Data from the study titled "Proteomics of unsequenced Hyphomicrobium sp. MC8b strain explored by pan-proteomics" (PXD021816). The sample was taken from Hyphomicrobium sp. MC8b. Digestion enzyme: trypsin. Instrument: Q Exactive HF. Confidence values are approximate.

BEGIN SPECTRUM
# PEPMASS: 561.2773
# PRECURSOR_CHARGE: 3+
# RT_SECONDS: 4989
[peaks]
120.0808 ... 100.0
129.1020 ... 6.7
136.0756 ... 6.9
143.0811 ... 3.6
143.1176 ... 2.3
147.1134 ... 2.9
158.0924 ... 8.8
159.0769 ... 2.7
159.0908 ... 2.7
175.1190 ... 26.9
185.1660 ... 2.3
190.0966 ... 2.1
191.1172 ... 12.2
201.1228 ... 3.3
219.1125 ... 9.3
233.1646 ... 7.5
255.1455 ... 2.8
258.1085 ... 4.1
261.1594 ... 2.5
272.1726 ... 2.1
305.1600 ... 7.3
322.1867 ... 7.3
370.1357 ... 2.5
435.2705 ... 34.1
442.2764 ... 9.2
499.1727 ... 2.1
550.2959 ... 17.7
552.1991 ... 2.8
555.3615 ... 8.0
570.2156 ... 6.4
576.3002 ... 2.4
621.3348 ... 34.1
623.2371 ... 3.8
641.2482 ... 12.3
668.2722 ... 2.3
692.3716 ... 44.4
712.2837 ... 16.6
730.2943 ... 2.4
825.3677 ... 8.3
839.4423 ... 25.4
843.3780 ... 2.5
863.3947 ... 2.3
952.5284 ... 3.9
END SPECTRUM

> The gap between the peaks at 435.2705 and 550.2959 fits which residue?
The residue matching the gap of 115.0254 is aspartate (D), residue mass 115.0269.

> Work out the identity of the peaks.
{"120.0808": "immonium F", "143.0811": "int AA", "158.0924": "y1-NH3+", "159.0769": "int GT", "175.1190": "y1+", "191.1172": "int FA-CO", "219.1125": "int FA", "233.1646": "int LF-CO", "258.1085": "int AAD", "261.1594": "int LF", "305.1600": "y2-NH3+", "322.1867": "y2+", "435.2705": "y3+", "550.2959": "y4+", "570.2156": "b7-H2O+", "621.3348": "y5+", "641.2482": "b8-H2O+", "692.3716": "y6+", "712.2837": "b9-H2O+", "730.2943": "b9+", "825.3677": "b10-H2O+", "839.4423": "y7+", "843.3780": "b10+", "952.5284": "y8+"}

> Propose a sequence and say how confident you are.
  AGTGGDEAALFAADLFR, probability 99%

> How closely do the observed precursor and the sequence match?
The deviation from the calculated m/z of 561.2775 is -0.4 ppm.

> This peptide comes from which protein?
Peptide chain release factor 1 (prfA, A0A1I7NU97, Hyphomicrobium facile), residues 118 to 134; it is shared, with other genes numbering 1.